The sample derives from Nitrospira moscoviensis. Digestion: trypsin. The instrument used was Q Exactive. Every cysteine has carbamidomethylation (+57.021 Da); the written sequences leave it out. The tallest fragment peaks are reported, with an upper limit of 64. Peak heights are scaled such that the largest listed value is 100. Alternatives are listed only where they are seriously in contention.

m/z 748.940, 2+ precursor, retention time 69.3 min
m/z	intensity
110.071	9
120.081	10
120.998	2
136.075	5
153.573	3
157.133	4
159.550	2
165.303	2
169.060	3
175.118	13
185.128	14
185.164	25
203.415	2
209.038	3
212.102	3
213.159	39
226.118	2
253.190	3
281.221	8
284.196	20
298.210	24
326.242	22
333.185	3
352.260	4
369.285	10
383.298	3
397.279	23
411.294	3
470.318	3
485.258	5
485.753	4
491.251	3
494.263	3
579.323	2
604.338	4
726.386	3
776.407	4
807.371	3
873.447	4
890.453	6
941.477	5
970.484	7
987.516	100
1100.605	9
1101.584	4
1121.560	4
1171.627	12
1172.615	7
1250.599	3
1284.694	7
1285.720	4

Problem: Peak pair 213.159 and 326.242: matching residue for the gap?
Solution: The gap is 113.083, which matches leucine or isoleucine (L/I), residue mass 113.084.

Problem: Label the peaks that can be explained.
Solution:
* 157.13 = int(IA-28)
* 175.12 = y1
* 185.13 = int(IA)
* 185.16 = a2
* 212.10 = int(PN)
* 213.16 = b2
* 284.20 = int(VIA)
* 298.21 = int(IAL)
* 326.24 = b3
* 333.19 = y3
* 369.29 = a4
* 397.28 = b4
* 485.26 = y10-18(2+)
* 485.75 = y10-17(2+)
* 491.25 = y5
* 494.26 = y10(2+)
* 604.34 = y6
* 873.45 = y9-17
* 890.45 = y9
* 970.48 = y10-17
* 987.52 = y10
* 1100.61 = y11
* 1171.63 = y12

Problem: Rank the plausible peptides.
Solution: IVIALPNTALSASAR
Chance of being right: 0.99
Not ruled out: -